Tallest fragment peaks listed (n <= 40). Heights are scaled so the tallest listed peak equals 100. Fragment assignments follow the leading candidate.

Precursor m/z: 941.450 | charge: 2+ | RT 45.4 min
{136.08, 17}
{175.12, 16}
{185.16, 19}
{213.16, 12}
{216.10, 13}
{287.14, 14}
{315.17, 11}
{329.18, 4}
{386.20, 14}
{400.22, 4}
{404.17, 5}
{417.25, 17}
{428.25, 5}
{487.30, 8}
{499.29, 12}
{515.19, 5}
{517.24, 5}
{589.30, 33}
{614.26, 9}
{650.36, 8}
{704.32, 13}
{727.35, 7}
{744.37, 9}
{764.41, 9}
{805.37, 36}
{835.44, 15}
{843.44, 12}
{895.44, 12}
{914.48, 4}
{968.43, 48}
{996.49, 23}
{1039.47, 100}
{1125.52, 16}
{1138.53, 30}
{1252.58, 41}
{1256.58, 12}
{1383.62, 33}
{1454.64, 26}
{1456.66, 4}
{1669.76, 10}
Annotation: 175.12 y1 +R | 417.25 y3 +LE | 589.30 y5 +GD | 704.32 y6 +D | 805.37 y7 +T | 968.43 y8 +Y | 1039.47 y9 +A | 1138.53 y10 +V | 1252.58 y11 +N | 1383.62 y12 +M | 1454.64 y13 +A | 1669.76 y16 +SGA | 213.16 b2 +VL | 428.25 b5 +SGA | 499.29 b6 +A | 744.37 b8 +MN | 843.44 b9 +V | 914.48 b10 +A | 287.14 y2-NH3 | 400.22 y3-NH3 | 727.35 b8-NH3 | 185.16 a2 | 216.10 internal SGA | 329.18 internal LSGA | 136.08 imm(Y)
Suggested sequence: VLSGAAMNVAYTDGDLER (99%)
Modified residues: none
Formula: C79H128N22O29S
Bond coverage: 12 of 17

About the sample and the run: Species of origin: Homo sapiens. Which fragmentation method? HCD.